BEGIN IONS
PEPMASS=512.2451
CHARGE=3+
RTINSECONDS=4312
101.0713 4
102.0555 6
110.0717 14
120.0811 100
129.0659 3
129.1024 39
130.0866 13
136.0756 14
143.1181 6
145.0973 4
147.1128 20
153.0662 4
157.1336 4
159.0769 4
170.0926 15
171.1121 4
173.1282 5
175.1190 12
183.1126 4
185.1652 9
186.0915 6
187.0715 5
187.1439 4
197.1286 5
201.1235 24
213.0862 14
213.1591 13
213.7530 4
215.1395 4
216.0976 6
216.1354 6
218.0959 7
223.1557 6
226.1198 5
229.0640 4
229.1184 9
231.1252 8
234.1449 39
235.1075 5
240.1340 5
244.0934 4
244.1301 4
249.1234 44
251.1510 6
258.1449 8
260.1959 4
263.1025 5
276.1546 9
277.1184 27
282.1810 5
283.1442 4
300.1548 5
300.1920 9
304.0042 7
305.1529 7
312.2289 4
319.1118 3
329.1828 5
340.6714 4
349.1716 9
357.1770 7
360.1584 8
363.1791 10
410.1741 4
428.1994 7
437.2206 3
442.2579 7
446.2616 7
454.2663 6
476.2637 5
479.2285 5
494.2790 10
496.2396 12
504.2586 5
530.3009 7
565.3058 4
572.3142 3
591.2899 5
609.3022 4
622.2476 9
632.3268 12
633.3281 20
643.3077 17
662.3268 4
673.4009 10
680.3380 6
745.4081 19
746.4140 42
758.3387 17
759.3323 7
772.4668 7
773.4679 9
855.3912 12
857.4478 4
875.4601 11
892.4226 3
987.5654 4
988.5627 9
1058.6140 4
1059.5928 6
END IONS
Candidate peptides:
- DKHLN[+0.9840]APDFFDSK (confidence 0.99)
PTMs: deamidation on N5
Chemical formula: C69H99N17O23
Mass error: +2.3 ppm
Share of listed intensity explained: 39%
Protein: YceI-like domain protein (HCBAA847_0086, A0AAI8QF86)
Protein positions: 82-94
Taxon: Helicobacter cinaedi
Residues the ladder does not order: D1-K2, H3-L4
Labelled peaks: 110.0717: imm(H), 120.0811: imm(F), 129.1024: y1-H2O, 130.0866: y1-NH3, 147.1128: y1, 216.1354: a2, 226.1198: b2-H2O, 234.1449: y2, 244.1301: b2, 300.1548: int LN[+0.9840]A, 305.1529: b5++, 340.6714: b6++, 349.1716: y3, 360.1584: int PDF, 363.1791: b3-H2O, 410.1741: int DFF, 428.1994: y7++, 476.2637: b4-H2O, 494.2790: b4, 496.2396: y4, 591.2899: b5-H2O, 609.3022: b5, 643.3077: y5, 662.3268: b6-H2O, 680.3380: b6, 758.3387: y6, 855.3912: y7, 892.4226: b8

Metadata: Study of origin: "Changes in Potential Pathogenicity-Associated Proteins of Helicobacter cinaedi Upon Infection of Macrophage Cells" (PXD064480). The biological material was derived from Helicobacter cinaedi CCUG 18818 = ATCC BAA-847. Proteome of Helicobacter cinaedi strain BAA-847 was profiled under standard culture conditions and after 24 h infection of M1-type macrophages derived from donor blood, to find proteins linked to pathogenicity and foam cell formation. The enzyme used for digestion was trypsin. Instrument of acquisition: Q Exactive HF.